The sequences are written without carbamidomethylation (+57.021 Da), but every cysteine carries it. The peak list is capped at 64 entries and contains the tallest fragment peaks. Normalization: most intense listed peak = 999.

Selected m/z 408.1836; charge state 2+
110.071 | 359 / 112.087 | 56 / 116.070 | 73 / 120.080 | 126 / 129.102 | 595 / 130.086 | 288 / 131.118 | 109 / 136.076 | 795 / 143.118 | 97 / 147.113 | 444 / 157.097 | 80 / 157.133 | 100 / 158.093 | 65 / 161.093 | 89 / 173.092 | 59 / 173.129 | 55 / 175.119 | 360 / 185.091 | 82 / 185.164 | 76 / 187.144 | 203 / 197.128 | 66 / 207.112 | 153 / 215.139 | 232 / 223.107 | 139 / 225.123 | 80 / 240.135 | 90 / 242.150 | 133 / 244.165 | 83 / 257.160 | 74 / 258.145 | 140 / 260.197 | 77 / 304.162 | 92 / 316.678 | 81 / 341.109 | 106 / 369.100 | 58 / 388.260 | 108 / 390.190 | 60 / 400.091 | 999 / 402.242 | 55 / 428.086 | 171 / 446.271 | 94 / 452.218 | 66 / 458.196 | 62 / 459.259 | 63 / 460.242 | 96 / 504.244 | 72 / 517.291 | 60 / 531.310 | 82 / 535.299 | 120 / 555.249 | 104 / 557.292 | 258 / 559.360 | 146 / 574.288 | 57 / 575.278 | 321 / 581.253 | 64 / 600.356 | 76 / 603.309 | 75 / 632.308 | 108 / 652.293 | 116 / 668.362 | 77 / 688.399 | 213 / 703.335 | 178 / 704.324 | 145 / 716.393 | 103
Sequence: YAESSMK (probable)
Modifications: none; Mass error: -0.6 ppm; Explained intensity: 26%; Source protein: Rab-like protein 6 (Rabl6, Q5U3K5); Stretches of unproven order: S4-M6
Fragment matches: imm. Y 136.076; y1-H2O 129.102; y1 147.113; y1-NH3 130.086; a2 207.112; y6 652.293; y4 452.218; y5 581.253

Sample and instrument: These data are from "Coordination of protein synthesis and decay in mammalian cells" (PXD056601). The sample originates from Mus musculus. enzyme=trypsin. MS/MS on Orbitrap Exploris 480, fragmentation by HCD.